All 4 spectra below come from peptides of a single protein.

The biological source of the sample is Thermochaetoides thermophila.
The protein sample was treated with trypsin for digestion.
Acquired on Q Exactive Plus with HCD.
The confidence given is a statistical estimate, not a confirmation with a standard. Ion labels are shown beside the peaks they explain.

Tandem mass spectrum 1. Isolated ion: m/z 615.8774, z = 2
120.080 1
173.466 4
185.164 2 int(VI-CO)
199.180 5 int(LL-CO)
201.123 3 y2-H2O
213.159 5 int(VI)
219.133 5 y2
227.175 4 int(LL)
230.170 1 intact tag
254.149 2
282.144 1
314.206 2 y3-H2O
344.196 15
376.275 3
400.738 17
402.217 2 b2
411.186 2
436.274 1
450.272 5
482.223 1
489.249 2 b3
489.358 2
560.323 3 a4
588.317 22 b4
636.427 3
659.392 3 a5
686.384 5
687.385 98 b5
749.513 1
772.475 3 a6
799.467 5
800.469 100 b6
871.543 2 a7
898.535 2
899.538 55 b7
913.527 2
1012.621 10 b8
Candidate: [TMT6plex]-GDSVVIVLLS (confidence 99%)

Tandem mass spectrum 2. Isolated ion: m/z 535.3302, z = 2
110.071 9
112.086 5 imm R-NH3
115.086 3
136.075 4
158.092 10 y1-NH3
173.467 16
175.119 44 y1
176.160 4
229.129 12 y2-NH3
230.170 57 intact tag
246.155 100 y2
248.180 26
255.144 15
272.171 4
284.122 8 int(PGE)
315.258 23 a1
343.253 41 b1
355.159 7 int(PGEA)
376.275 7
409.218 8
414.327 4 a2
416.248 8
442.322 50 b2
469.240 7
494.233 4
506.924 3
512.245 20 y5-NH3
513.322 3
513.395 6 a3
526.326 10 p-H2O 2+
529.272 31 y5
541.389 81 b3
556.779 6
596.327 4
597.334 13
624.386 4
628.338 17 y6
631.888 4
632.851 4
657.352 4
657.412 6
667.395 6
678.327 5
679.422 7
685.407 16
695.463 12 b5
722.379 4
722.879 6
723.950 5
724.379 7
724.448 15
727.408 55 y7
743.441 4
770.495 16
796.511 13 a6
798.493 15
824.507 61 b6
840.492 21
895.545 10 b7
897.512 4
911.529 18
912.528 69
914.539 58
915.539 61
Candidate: [TMT6plex]-IVVPGEAR (confidence 99%)

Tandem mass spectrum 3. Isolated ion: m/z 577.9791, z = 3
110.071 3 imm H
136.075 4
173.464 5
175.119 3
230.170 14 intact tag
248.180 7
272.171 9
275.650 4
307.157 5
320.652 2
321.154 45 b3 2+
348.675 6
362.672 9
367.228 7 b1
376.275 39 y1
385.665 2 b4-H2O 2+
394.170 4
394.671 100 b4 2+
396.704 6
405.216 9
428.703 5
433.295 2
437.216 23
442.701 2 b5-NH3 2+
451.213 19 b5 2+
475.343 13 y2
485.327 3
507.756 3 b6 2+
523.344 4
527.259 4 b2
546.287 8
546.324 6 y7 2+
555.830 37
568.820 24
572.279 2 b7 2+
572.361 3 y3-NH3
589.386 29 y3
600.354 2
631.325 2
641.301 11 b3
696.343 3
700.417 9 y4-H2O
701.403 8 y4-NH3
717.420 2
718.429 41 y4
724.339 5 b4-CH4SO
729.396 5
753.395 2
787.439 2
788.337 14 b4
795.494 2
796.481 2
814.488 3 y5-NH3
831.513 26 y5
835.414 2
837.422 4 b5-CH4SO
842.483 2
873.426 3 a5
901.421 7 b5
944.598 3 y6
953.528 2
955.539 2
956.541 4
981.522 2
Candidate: [TMT6plex]-HC[Carbamidomethyl]NM[Oxidation]ILENVK[TMT6plex] (confidence 99%)

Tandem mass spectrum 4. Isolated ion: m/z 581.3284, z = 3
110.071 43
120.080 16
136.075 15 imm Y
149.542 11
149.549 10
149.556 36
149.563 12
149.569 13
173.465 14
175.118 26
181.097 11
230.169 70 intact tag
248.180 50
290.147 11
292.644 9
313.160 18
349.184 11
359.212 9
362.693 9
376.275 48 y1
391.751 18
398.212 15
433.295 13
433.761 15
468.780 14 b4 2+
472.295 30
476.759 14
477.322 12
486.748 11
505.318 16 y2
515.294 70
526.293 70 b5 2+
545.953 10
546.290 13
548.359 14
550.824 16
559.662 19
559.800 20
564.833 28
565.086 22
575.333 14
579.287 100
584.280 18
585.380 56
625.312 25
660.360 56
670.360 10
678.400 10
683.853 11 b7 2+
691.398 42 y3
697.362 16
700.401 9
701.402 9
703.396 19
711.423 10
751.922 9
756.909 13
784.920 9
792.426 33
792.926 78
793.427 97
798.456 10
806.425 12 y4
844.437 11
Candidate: [TMT6plex]-K[TMT6plex]YGEDWEK[TMT6plex] (confidence 95%)

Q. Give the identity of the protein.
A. Delta(14)-sterol reductase (CTHT_0022090, G0S405, Chaetomium thermophilum).

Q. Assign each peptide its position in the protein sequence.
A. IVVPGEAR (426-433), KYGEDWEK (465-472), HCNMILENVK (544-553), GDSVVIVLLS (583-592).

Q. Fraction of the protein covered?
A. Out of 592 residues, 36; that is 6%.